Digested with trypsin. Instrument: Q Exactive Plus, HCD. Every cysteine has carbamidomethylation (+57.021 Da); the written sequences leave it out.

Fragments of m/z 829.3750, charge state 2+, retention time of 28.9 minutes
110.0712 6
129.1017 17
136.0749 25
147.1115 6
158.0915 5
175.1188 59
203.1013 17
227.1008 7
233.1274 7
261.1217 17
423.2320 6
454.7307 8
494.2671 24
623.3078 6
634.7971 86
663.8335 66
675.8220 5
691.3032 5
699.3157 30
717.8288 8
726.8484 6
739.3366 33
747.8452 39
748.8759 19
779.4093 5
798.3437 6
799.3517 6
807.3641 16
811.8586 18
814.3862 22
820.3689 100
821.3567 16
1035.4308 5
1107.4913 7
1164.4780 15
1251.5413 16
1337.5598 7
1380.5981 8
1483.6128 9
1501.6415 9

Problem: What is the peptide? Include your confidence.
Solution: YPEGSSEEREAFTR
Estimated confidence: confident
Other candidates: none

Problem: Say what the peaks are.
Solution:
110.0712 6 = unknown
129.1017 17 = unknown
136.0749 25 = imm. Y
147.1115 6 = unknown
158.0915 5 = y1-NH3
175.1188 59 = y1
203.1013 17 = unknown
227.1008 7 = PE internal
233.1274 7 = a2
261.1217 17 = b2
423.2320 6 = y3
454.7307 8 = y7(2+)
494.2671 24 = y4
623.3078 6 = y5
634.7971 86 = y11(2+)
663.8335 66 = unknown
675.8220 5 = unknown
691.3032 5 = unknown
699.3157 30 = y12(2+)
717.8288 8 = unknown
726.8484 6 = unknown
739.3366 33 = y13-NH3(2+)
747.8452 39 = y13(2+)
748.8759 19 = unknown
779.4093 5 = y6
798.3437 6 = unknown
799.3517 6 = unknown
807.3641 16 = unknown
811.8586 18 = unknown
814.3862 22 = unknown
820.3689 100 = precursor-H2O(2+)
821.3567 16 = unknown
1035.4308 5 = b9
1107.4913 7 = y9-NH3
1164.4780 15 = b10
1251.5413 16 = y11-NH3
1337.5598 7 = unknown
1380.5981 8 = y12-NH3
1483.6128 9 = b13
1501.6415 9 = unknown

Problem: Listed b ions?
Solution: b2, b9, b10 and b13.

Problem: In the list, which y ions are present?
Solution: y1, y3, y4, y5, y6, y7, y11, y12 and y13.

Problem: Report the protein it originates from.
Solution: Protein-glutamine gamma-glutamyltransferase 2 (TGM2, P21980), residues 445 to 458.